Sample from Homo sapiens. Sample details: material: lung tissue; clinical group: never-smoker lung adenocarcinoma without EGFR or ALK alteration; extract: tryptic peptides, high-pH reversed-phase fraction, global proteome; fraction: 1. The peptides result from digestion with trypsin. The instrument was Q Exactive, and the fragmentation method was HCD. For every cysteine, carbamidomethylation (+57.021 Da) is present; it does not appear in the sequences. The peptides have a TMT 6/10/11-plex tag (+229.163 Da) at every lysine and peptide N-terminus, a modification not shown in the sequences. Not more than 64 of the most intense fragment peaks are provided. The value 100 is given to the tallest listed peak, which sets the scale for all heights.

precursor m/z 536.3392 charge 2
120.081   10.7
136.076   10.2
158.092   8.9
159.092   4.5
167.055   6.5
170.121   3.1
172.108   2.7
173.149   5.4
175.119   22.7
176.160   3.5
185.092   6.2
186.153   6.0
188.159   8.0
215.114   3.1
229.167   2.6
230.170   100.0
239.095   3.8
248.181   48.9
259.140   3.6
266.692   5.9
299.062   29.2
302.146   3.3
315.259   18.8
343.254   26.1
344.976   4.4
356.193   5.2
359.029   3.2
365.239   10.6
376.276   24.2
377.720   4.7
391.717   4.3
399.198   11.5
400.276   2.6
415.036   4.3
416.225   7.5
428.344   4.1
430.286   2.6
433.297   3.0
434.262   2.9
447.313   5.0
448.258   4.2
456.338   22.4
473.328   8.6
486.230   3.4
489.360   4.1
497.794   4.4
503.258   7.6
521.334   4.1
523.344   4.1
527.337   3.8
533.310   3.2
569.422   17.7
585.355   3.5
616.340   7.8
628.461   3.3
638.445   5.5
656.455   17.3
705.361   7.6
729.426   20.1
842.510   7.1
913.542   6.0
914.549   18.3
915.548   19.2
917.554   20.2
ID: ILLSPSGR [high, 99%]
Modifications: only the fixed ones
Chemical formula: C45[13C]4H87N12[15N]O13
Matched intensity: 47%
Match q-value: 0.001
Neutral mass: 1070.664 Da
Order not shown by the fragments: P5-G7
Ion assignments: 175.119 y1; 416.225 y4; 503.258 y5; 616.340 y6; 729.426 y7; 343.254 b1; 456.338 b2; 569.422 b3; 656.455 b4; 158.092 y1-NH3; 215.114 y2-NH3; 302.146 y3-NH3; 399.198 y4-NH3; 486.230 y5-NH3; 638.445 b4-H2O; 315.259 a1; 428.344 a2; 628.461 a4; 527.337 precursor-H2O^2+; 230.170 tag ion